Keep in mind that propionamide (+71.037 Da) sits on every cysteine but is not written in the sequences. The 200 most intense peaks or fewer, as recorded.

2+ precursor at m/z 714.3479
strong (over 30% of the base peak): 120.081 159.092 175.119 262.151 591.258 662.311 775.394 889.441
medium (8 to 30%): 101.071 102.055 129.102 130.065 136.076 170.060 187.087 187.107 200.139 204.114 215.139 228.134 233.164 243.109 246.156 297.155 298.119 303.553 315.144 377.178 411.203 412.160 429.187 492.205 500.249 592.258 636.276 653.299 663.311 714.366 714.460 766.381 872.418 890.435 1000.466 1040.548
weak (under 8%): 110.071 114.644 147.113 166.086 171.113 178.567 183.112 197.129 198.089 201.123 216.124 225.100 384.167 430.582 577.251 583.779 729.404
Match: (pyro)-QIWQNLGLDDSR (confidence 0.99)
Modified residues: cyclisation to pyroglutamate on the N-terminus | Chemical formula: C62H94N18O21 | Calculated mass: 1426.6841 Da | Error: -2.0 ppm | Cleavages seen: 8 of 11 | Residues the ladder does not order: Q1-W3, G7-L8
Fragment ions: 175.119 = y1, 262.151 = y2, 377.178 = y3, 492.205 = y4, 662.311 = y6, 775.394 = y7, 889.441 = y8, 411.203 = b3, 653.299 = b5, 766.381 = b6, 872.418 = y8-NH3, 1000.466 = y9-NH3, 500.249 = y9-H2O++, 636.276 = b5-NH3, 197.129 = a2, 171.113 = LG internal, 200.139 = NL-CO internal, 228.134 = NL internal, 243.109 = QN internal, 315.144 = WQ internal, 429.187 = WQN internal, 101.071 = Q immonium, 159.092 = W immonium, 663.311 = y6 M+1

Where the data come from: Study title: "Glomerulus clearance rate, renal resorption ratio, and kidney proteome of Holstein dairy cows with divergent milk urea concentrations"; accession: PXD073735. Species sampled: Bos taurus. The sample: strain: German Holstein; material: kidney cortex and medulla; medium: total mixed ration, 15% crude protein. Digestion protease: trypsin. Run on Q Exactive HF.